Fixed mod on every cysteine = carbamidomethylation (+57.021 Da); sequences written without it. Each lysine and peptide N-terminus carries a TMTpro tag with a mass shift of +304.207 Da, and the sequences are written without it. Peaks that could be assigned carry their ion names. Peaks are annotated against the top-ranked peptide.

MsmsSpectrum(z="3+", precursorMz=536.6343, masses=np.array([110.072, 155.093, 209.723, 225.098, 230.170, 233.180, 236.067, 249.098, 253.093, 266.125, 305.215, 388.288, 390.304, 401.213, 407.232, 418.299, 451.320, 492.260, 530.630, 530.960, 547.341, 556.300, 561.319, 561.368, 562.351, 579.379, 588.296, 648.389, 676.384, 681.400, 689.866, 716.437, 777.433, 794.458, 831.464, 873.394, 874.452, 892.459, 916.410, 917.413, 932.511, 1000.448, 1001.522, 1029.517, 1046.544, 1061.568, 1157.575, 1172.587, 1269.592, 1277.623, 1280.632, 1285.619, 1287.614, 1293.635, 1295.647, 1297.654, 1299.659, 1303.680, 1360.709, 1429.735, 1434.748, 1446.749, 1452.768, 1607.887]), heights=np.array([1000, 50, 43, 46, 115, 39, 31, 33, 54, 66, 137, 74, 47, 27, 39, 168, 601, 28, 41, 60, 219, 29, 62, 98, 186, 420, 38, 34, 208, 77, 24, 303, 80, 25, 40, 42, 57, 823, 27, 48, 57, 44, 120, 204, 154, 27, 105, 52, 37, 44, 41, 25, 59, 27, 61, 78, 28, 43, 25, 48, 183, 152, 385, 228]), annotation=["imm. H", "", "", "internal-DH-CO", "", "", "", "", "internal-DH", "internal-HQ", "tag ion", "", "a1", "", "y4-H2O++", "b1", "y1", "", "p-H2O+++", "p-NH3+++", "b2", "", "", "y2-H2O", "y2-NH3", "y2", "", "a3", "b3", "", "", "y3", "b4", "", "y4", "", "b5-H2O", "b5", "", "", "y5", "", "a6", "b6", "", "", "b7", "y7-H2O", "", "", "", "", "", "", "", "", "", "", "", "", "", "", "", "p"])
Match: LEETDHQK
Confidence: 99%
PTMs: only the fixed ones; Chemical formula: C57[13C]14H116N14[15N]4O23; Theoretical neutral mass: 1606.8812 Da; Precursor error: -0.1 ppm; From protein: Plectin isoform X1 (LOC103048428, A0A9F3QTW4); Observed mass: 1606.881 Da; Order not fixed by the main ion series: none

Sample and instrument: Organism(s): Python bivittatus. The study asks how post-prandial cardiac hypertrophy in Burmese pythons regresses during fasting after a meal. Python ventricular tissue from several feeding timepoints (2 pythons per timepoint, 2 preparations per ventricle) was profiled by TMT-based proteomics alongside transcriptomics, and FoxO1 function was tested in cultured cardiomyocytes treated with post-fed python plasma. Recorded for this sample: material: heart ventricle tissue; mixed: pooled feeding timepoints (TMT multiplex). Proteins were subjected to digestion with trypsin. Data were collected on Q Exactive HF-X. Processing: isotope clusters collapsed and converted to charge 1; other peaks left as measured.